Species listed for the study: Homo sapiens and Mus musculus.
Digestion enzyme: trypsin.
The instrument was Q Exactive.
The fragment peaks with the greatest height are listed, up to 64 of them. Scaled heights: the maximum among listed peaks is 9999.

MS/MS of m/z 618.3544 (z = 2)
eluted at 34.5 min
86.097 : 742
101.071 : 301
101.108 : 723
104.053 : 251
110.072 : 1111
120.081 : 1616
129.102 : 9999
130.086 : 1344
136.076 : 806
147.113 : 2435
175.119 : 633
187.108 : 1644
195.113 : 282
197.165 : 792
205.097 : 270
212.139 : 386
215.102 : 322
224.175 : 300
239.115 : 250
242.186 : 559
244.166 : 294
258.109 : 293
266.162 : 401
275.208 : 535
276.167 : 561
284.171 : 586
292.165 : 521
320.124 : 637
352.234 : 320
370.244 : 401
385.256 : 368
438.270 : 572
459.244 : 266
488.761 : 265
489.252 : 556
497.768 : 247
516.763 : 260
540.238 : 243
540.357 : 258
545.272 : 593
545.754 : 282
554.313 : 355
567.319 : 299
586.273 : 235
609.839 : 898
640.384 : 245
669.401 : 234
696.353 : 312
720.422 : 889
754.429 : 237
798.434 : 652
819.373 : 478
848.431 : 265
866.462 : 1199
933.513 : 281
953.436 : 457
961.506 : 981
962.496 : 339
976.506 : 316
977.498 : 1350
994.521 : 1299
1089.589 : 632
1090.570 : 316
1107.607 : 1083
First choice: KIQGIEEYKK
Posterior probability: 0.99
Modifications: none
Formula: C56H94N14O17
Theoretical neutral mass: 1234.6921 Da
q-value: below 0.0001
From protein: Cytoplasmic dynein 1 light intermediate chain 1 (DYNC1LI1, Q9Y6G9)
Neutral mass: 1234.694 Da
Peak labels: y1 (147.113), y2 (275.208), y3 (438.270), y4 (567.319), y5 (696.353), y7 (866.462), y8 (994.521), y8²⁺ (497.768), y9 (1107.607), y9²⁺ (554.313), b2 (242.186), b3 (370.244), b5 (540.357), b6 (669.401), b7 (798.434), b8 (961.506), b9 (1089.589), y1-H2O (129.102), y1-NH3 (130.086), y8-H2O (976.506), y8-NH3 (977.498), y8-H2O²⁺ (488.761), y8-NH3²⁺ (489.252), y9-NH3 (1090.570), b2-H2O (224.175), b3-H2O (352.234), a1 (101.108), p-NH3²⁺ (609.839), int. YK (292.165), L/I immonium (86.097), Q immonium (101.071), Y immonium (136.076)